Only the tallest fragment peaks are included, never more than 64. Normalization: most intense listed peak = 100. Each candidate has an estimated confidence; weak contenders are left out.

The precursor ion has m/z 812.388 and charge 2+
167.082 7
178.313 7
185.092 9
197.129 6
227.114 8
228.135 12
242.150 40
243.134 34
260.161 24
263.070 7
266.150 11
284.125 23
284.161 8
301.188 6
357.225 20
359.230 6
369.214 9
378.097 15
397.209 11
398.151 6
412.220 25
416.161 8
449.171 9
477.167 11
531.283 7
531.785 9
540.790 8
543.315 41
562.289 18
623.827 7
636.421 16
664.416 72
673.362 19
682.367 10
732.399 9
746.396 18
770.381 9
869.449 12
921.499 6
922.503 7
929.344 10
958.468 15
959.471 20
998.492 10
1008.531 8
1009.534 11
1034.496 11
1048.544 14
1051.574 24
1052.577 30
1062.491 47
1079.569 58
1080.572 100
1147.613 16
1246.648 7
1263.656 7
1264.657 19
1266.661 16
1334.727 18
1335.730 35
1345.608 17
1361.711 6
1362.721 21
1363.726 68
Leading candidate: DM[Oxidation]DVVSGRSVPADIF, very likely
Chemical formula: C69H110N18O25S | Cleavages seen: 6 of 14 | From protein: Fibulin-5 (FBLN5, Q9UBX5) | Species: Homo sapiens | Peptide ends: one end was not made by the enzyme | Order taken from the database: D1-M2, S6-V10, P11-D13, I14-F15
Matched peaks:
263.070,b2
378.097,b3
449.171,a4
477.167,b4
562.289,y5
998.492,b10-CH4SO
1034.496,a10
1048.544,y10
1062.491,b10
1147.613,y11
1345.608,b13
1361.711,y13

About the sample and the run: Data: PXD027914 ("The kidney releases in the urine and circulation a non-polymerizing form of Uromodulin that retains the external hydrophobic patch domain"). The specimen is from Homo sapiens. Sample conditions: method: Orbitrap Fusion Lumos, chymotrypsin digest, EThcD. The peptides come from proteins digested with chymotrypsin. Method used for fragmentation: HCD.